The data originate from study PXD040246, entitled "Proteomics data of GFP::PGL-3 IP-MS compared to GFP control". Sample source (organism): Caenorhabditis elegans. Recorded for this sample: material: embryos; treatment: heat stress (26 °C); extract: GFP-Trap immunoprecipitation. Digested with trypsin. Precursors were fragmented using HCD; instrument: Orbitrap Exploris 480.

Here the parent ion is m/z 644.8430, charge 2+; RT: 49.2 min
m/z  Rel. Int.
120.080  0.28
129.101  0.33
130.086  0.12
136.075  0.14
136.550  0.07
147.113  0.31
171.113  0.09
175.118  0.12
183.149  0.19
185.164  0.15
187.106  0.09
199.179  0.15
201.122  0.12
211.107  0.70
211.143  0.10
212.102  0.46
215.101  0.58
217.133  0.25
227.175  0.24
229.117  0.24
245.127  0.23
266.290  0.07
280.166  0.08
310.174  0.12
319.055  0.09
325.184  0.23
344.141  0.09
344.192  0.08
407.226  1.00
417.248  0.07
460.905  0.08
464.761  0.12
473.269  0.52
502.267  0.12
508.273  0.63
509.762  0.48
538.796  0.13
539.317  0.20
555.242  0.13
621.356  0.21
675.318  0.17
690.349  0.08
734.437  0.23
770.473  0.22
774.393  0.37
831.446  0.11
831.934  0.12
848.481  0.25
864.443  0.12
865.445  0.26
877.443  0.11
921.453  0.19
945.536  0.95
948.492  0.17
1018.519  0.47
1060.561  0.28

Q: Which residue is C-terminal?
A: Lysine [K].

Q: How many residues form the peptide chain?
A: Number of residues: 11.

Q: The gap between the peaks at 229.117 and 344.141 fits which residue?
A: That is a gap of 115.024, so it matches aspartate (D) (residue mass 115.027).

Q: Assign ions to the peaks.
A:
m/z 147.113: y1 +K
m/z 310.174: y2 +Y
m/z 407.226: y3 +P
m/z 508.273: y4 +T
m/z 621.356: y5 +L
m/z 734.437: y6 +L
m/z 848.481: y7 +N
m/z 945.536: y8 +P
m/z 473.269: y8++
m/z 1060.561: y9 +D
m/z 229.117: b2 +[Acetyl]-SV
m/z 344.141: b3 +D
m/z 555.242: b5 +PN
m/z 129.101: y1-H2O
m/z 130.086: y1-NH3
m/z 831.446: y7-NH3
m/z 464.761: y8-NH3++
m/z 211.107: b2-H2O
m/z 864.443: b8-H2O
m/z 201.122: a2
m/z 187.106: int(VD-CO)
m/z 199.179: int(LL-CO)
m/z 212.102: int(PN)
m/z 215.101: int(VD)
m/z 227.175: int(LL)
m/z 325.184: int(PNL)
m/z 539.317: int(PNLLT)
m/z 136.075: imm. Y

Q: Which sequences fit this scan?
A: [Acetyl]-SVDPNLLTPYK
Chance of being right: 99%

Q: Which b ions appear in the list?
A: b2, b3 and b5.